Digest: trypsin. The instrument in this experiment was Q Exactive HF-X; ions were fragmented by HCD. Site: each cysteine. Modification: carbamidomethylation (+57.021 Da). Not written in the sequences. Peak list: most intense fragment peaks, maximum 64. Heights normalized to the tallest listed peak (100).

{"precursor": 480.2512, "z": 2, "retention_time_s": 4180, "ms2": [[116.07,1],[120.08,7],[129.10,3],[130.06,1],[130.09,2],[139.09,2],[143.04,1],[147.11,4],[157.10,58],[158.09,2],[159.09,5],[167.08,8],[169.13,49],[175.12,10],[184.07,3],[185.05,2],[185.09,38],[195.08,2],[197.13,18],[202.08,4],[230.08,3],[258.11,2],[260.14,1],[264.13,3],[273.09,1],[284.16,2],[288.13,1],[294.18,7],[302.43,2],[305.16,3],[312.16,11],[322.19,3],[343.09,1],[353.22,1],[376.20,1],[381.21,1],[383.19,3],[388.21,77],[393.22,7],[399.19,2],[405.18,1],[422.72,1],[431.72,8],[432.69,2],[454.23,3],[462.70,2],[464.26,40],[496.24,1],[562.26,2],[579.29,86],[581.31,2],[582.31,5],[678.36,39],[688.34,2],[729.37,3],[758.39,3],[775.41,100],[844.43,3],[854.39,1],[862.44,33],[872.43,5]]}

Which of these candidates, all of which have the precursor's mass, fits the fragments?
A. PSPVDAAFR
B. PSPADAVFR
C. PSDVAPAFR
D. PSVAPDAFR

It is A, PSPVDAAFR. Matches (b and y ions) = 13 for A, 8 for B, 9 for C and 9 for D.

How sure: high
Fragment ions:
175.12 y1 +R
322.19 y2 +F
393.22 y3 +A
464.26 y4 +A
579.29 y5 +D
678.36 y6 +V
775.41 y7 +P
388.21 y7 2+
862.44 y8 +S
431.72 y8 2+
185.09 b2 +PS
381.21 b4 +PV
496.24 b5 +D
158.09 y1-NH3
305.16 y2-NH3
376.20 y3-NH3
562.26 y5-NH3
758.39 y7-NH3
844.43 y8-H2O
422.72 y8-H2O 2+
167.08 b2-H2O
264.13 b3-H2O
157.10 a2
353.22 a4
169.13 int. PV-CO
197.13 int. PV
258.11 int. DAA
284.16 int. SPV
312.16 int. PVD
383.19 int. PVDA
399.19 int. SPVD
454.23 int. PVDAA
120.08 immonium F